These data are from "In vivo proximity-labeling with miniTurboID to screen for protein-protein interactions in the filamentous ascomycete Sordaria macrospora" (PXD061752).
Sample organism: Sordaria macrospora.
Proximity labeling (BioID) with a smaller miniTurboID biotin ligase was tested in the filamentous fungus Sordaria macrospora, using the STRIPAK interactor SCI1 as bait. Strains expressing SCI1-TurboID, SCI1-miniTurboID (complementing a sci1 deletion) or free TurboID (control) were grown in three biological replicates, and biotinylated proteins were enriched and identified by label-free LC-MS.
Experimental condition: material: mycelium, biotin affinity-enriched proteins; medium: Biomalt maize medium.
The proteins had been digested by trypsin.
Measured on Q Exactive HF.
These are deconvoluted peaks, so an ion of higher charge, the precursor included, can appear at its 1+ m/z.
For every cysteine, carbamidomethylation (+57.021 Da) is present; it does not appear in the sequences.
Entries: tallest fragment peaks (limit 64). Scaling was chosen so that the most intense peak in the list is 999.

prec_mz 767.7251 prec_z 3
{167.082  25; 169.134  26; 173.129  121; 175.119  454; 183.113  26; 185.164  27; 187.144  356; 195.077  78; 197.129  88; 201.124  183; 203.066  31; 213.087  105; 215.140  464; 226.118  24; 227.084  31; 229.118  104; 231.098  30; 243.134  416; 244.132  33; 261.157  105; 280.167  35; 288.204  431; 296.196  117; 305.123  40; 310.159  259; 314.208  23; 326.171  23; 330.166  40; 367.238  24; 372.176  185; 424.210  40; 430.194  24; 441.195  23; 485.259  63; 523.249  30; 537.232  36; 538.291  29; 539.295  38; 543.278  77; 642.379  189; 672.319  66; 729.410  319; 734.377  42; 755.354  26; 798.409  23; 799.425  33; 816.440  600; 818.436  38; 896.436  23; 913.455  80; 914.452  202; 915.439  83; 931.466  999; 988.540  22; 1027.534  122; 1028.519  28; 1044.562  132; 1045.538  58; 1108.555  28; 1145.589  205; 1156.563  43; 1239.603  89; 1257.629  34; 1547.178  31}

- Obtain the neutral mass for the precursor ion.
  2300.153 Da, from (m/z − 1.00728) × 3.

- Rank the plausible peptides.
  LEELKGEDIETLDSSK(bio)IR (fairly confident, 90%)

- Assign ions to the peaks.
  y1 = 175.119, internal DI-CO = 201.124, internal DS = 203.066, internal ET-H2O = 213.087, a2 = 215.140, internal DI = 229.118, internal ET = 231.098, b2 = 243.134, y2 = 288.204, internal TLD = 330.166, b3 = 372.176, internal KGED = 430.194, b4 = 485.259, y3 = 642.379, y4 = 729.410, b13-H2O++ = 734.377, b7 = 799.425, y5 = 816.440, b8-H2O = 896.436, y6-H2O = 913.455, b8 = 914.452, y6 = 931.466, b9 = 1027.534, y7 = 1044.562, y8 = 1145.589, b10 = 1156.563, b11-H2O = 1239.603, b11 = 1257.629

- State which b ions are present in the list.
  b2, b3, b4, b7, b8, b9, b10 and b11.

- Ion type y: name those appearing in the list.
  y1, y2, y3, y4, y5, y6, y7 and y8.

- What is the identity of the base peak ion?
  The annotation at m/z 931.466 is y6, which stands for the last 6 residues (DSSKIR), charge 1+.

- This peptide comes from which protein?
  Eukaryotic translation initiation factor 3 subunit A (TIF32, A0A8S8ZVP5), residues 697 to 714.